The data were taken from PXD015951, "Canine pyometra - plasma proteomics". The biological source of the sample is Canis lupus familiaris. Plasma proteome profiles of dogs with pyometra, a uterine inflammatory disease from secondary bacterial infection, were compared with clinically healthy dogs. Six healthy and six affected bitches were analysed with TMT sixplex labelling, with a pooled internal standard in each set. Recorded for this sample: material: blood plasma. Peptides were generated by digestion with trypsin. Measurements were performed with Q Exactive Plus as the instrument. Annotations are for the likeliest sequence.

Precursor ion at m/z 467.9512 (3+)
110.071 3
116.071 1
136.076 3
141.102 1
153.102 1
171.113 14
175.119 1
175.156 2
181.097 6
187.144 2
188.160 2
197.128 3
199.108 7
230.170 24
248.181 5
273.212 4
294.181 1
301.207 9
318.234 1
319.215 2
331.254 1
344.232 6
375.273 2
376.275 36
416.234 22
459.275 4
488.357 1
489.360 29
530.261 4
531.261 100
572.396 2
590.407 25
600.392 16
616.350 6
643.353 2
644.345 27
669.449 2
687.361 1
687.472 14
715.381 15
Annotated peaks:
- y1, 376.275
- y2, 489.360
- y3, 590.407
- y4²⁺, 344.232
- b1, 301.207
- b2, 416.234
- b3, 531.261
- b4, 644.345
- b5, 715.381
- y3-H2O, 572.396
- y4-H2O, 669.449
- a1, 273.212
- a4, 616.350
- int(PT-CO), 171.113
- int(PT-H2O), 181.097
- int(PT), 199.108
- cleaved tag, 230.170
Sequence: (tmt)-AN(deam)DIAPTLK(tmt)
Confidence: confident, 99%
PTMs: a TMT 6/10/11-plex tag on the N-terminus, deamidation on N2 and a TMT 6/10/11-plex tag on K9 | Monoisotopic mass: 1400.8281 Da | Precursor error: +2.6 ppm | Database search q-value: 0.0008 | Order taken from the database: none